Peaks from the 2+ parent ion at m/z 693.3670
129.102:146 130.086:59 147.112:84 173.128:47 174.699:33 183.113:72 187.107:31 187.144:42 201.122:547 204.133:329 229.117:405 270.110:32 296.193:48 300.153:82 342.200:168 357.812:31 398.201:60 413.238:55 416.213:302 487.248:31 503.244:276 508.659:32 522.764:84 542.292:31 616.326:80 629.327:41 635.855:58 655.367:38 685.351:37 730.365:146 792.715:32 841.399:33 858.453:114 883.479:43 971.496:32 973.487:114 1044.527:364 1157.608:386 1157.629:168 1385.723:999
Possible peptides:
#1 DILADKNISPDGK: 99%
Modifications: none; Theoretical neutral mass: 1384.7198 Da; Precursor error: -0.3 ppm; Neutral mass: 1384.719 Da; Stretches of unproven order: P10-D11
Peak identities:
129.102  y1-H2O
130.086  y1-NH3
147.112  y1
187.107  y2-NH3
201.122  a2
204.133  y2
229.117  b2
300.153  y6-NH3++
342.200  b3
398.201  y4-H2O
413.238  b4
416.213  y4
487.248  y9++
503.244  y5
522.764  y10++
616.326  y6
635.855  y12++
730.365  y7
858.453  y8
883.479  b8
973.487  y9
1044.527  y10
1157.608  y11
1385.723  precursor

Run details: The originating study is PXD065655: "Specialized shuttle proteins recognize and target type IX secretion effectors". The sample analysed here came from Flavobacterium johnsoniae. Recorded for this sample: strain: CJ1827 (streptomycin-resistant derivative of ATCC 17061); material: cell lysate; medium: Casitone Yeast Extract (CYE); extract: anti-GFP co-immunoprecipitation after DSSO cross-linking. The peptides come from proteins digested with trypsin. The mass spectrometer was Q Exactive Plus. The software merged each recognised isotope cluster into one peak at charge 1.